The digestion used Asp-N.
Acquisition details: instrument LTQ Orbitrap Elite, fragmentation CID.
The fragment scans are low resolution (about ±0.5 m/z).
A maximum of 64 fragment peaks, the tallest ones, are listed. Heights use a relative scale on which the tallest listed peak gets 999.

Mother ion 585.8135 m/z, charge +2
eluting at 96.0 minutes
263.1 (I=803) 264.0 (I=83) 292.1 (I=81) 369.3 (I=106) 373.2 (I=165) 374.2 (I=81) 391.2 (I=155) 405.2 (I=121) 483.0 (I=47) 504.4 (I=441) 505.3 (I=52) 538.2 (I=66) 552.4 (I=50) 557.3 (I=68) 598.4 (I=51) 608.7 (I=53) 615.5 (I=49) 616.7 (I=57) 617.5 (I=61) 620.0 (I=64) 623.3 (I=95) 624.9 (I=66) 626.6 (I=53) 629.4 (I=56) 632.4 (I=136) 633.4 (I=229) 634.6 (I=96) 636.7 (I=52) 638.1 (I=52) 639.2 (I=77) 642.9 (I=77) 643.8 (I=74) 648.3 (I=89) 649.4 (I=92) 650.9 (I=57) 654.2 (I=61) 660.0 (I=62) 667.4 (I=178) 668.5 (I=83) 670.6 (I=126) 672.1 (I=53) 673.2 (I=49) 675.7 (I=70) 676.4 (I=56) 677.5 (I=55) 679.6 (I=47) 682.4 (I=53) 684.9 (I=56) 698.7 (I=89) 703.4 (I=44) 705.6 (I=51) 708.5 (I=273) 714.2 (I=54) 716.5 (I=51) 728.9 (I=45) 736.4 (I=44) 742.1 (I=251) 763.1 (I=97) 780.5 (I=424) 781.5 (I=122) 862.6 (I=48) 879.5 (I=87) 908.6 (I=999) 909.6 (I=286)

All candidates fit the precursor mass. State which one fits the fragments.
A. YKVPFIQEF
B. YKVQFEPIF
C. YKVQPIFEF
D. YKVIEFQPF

D = YKVIEFQPF. Number of matched b and y ions: 5 for A, 6 for B, 6 for C and 10 for D.

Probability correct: 99%
Labelled peaks:
m/z 263.1: y2
m/z 292.1: b2
m/z 373.2: y3-H2O or b3-H2O
m/z 391.2: y3 or b3
m/z 504.4: b4
m/z 505.3: b4 13C
m/z 538.2: y4
m/z 615.5: b5-H2O
m/z 633.4: b5
m/z 634.6: b5 13C
m/z 649.4: y5-H2O
m/z 667.4: y5
m/z 668.5: y5 13C
m/z 780.5: y6
m/z 781.5: y6 13C
m/z 879.5: y7
m/z 908.6: b7
m/z 909.6: b7 13C